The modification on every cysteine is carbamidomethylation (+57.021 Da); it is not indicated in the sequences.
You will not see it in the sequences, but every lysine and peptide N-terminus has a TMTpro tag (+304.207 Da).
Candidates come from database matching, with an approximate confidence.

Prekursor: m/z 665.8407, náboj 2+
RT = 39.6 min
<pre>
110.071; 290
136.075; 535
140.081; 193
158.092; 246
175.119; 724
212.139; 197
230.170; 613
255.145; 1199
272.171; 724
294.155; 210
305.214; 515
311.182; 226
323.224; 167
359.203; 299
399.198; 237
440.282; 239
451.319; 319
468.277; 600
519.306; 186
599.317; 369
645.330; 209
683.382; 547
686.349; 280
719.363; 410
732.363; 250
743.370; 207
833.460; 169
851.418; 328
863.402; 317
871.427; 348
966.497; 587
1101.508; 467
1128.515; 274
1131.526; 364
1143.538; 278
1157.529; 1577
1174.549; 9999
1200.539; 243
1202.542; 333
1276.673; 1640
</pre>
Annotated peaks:
mz,ion
175.12,y1 +R
272.17,y2 +P
359.20,y3 +S
645.33,y6 +GQT
732.36,y7 +S
863.40,y8 +M
468.28,b1 +Y
599.32,b2 +M
686.35,b3 +S
743.37,b4 +G
871.43,b5 +Q
158.09,y1-NH3
255.15,y2-NH3
440.28,a1
136.08,imm(Y)
305.21,intact tag
Ranking:
1) YMSGQTSPR: near certain, 99%
Modifications: only the fixed ones
Monoisotopic mass: 1329.6672 Da
Matched intensity: 26%
Backbone bonds with an ion: 8 of 8
Taxon: Mus musculus
Residues whose order the peaks leave open: none

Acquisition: The sample was sourced from Mus musculus. The sample: material: chondrocytes; extract: total protein (unenriched); fraction: 03. The digesting enzyme was trypsin. Which instrument? Orbitrap Fusion Lumos.